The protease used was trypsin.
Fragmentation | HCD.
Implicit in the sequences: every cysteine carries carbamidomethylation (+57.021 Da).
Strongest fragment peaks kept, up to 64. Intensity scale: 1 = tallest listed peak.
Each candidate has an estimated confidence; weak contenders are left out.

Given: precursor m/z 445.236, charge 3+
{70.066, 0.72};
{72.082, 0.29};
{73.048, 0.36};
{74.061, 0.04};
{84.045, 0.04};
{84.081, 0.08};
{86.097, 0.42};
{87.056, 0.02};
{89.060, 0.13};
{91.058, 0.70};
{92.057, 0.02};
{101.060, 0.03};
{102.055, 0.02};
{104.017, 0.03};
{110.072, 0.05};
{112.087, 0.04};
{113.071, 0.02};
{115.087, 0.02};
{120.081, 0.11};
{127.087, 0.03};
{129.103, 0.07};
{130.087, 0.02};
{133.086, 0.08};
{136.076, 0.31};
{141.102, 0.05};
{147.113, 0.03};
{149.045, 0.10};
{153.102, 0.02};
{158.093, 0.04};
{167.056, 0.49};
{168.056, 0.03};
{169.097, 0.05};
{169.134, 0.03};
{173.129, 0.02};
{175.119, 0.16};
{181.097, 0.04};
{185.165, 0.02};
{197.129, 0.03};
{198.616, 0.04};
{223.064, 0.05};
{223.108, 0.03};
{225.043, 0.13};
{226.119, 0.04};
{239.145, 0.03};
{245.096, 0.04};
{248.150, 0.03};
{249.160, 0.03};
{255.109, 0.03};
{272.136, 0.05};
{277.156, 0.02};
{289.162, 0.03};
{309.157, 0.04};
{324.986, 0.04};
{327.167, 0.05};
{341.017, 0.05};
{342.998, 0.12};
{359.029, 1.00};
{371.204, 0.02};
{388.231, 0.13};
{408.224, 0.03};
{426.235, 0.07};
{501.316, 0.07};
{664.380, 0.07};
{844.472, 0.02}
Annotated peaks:
- y1 +R, 175.119
- y2 +N, 289.162
- y3 +V, 388.231
- y4 +L, 501.316
- y5 +Y, 664.380
- b2 +VP, 197.129
- b5 +AGT, 426.235
- y1-17, 158.093
- y2-17, 272.136
- y3-17, 371.204
- y7-64, 844.472
- b5-18, 408.224
- a2, 169.134
- int PAG, 226.119
- int PAGT, 327.167
- imm(P), 70.066
- imm(V), 72.082
- imm(T), 74.061
- imm(L/I), 86.097
- imm(N), 87.056
- imm(R-17), 112.087
- imm(Y), 136.076
Leading candidate: VPAGTPM[+15.9949]YLVNR, probability 99%
Elemental formula: C59H96N16O17S
Theoretical neutral mass: 1332.6860 Da
Matched intensity: 38%
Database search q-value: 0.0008